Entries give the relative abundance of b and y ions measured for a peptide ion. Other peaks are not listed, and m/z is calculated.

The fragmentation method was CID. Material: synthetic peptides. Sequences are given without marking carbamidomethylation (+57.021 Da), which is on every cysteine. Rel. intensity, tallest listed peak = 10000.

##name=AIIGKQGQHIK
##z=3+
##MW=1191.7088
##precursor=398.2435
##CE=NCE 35
MZ            norm. int.    ion
185.128       1000          b2
298.213       200           b3
448.259       2300          y8++
504.801       10000         y9++
561.343       100           y10++

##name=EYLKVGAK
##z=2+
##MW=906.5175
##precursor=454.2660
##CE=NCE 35
MZ            norm. int.    ion
275.171       6665          y3
374.240       6665          y4
389.745       6665          y7++
502.335       6665          y5
615.419       10000         y6

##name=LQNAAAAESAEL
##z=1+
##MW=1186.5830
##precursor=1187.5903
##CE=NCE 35
MZ            norm. int.    ion
498.267       200           b5
569.304       600           b6
619.293       200           y6
640.341       1000          b7
690.330       500           y7
761.368       400           y8
769.384       2400          b8
832.405       300           y9
856.416       2000          b9
927.453       5000          b10
946.448       900           y10
1056.496      10000         b11
1074.506      400           y11

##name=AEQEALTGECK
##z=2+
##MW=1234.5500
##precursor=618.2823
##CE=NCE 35
MZ            norm. int.    ion
201.087       800           b2
307.143       1700          y2
329.146       1700          b3
354.173       100           y6++
436.186       1899          y3
454.213       100           y8++
458.188       2100          b4
493.208       8701          y4
518.242       8999          y9++
529.225       3601          b5
582.764       900           y10++
594.255       10000         y5
642.309       4199          b6
707.339       6401          y6
743.357       4399          b7
778.376       5098          y7
800.378       1100          b8
907.419       4199          y8
929.421       1801          b9
1035.478      2500          y9
1089.452      1400          b10

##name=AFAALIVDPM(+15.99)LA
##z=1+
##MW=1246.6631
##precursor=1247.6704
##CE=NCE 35
MZ            norm. int.    ion
361.187       200           b4
447.227       3000          y4
474.271       2100          b5
562.254       1400          y5
587.355       4399          b6
661.323       1600          y6
686.424       4099          b7
774.407       1100          y7
801.451       6299          b8
887.491       900           y8
898.503       100           b9
958.528       600           y9
1029.565      500           y10
1045.539      3101          b10
1158.623      10000         b11